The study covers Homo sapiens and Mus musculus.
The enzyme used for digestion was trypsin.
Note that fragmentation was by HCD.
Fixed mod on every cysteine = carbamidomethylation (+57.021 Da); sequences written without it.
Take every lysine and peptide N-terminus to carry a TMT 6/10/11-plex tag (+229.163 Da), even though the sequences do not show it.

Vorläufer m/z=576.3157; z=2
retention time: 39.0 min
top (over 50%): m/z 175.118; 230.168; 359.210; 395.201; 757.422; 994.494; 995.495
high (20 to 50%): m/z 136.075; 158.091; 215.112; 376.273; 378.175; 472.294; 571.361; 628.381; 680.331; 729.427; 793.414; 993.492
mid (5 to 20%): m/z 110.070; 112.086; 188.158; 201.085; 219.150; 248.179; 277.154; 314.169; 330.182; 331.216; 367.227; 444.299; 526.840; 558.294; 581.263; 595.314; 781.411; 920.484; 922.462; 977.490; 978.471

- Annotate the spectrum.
  112.086 → immonium R-NH3
136.075 → immonium Y
158.091 → y1-NH3
175.118 → y1
215.112 → y2-NH3
230.168 → tag ion
331.216 → a1
359.210 → b1
378.175 → y3-NH3
395.201 → y3
444.299 → a2
472.294 → b2
571.361 → b3
581.263 → y5
628.381 → b4
680.331 → y6
729.427 → a5
757.422 → b5
793.414 → y7
920.484 → b6

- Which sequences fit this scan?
  ELVGEYGR
Certainty: confident
Other possibilities: none

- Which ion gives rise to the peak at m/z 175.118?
  The ion y1 gives the peak at m/z 175.118; it corresponds to the last residue (R), charge 1+.

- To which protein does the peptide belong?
  Patatin-like phospholipase domain-containing protein 6 (PNPLA6, Q8IY17, Homo sapiens), residues 686 to 693; the same sequence is also encoded elsewhere (other genes: 1).